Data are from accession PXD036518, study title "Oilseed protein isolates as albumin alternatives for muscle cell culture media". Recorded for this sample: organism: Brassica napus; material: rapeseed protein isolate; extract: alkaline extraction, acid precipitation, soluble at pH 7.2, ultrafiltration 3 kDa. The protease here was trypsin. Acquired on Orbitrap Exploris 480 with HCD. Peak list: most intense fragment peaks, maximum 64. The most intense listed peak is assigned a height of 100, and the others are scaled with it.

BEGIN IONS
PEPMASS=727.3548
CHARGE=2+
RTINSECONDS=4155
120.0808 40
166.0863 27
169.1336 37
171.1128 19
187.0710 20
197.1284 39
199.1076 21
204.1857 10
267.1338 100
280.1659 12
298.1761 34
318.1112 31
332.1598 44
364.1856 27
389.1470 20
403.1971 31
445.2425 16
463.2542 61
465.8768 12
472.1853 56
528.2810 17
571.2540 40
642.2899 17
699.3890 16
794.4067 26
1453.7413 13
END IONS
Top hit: DAMATVAPYAPVTF (confidence 99%)
Formula: C67H100N14O20S | Calculated mass: 1452.6959 Da | Precursor error: -0.6 ppm | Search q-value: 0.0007 | Peptide ends: one end was not made by the enzyme
Fragment matches:
166.0863 → y1
267.1338 → y2
463.2542 → y4
794.4067 → y7
187.0710 → b2
318.1112 → b3
389.1470 → b4
445.2425 → y4-H2O
472.1853 → b5-H2O
571.2540 → b6-H2O
642.2899 → b7-H2O
169.1336 → int. PV-CO
171.1128 → int. VA
197.1284 → int. PV
280.1659 → int. PVT-H2O
298.1761 → int. PVT
332.1598 → int. APY
403.1971 → int. MATV
528.2810 → int. PYAPV
120.0808 → imm(F)